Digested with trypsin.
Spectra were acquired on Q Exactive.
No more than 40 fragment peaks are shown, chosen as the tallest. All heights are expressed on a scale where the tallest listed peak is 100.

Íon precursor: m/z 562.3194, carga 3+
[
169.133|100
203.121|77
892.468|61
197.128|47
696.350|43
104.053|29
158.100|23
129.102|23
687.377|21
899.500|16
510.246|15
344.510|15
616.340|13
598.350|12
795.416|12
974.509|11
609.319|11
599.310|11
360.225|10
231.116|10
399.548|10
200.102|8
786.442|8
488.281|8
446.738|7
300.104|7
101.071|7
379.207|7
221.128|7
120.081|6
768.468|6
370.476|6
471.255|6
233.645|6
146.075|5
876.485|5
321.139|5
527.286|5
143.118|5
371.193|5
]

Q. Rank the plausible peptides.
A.
  VKAGELIGMVAQQVGGK (99%)

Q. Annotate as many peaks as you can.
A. 101.07: immonium Q, 104.05: immonium M, 129.10: y(1)-H2O, 360.23: y(4), 371.19: internal AGEL, 471.26: y(5)-NH3, 488.28: y(5), 598.35: b(6), 599.31: y(6)-NH3, 616.34: y(6), 687.38: y(7), 768.47: b(8), 786.44: y(8), 899.50: b(9), 974.51: y(10)

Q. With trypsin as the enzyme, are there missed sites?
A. 1 found, after K2.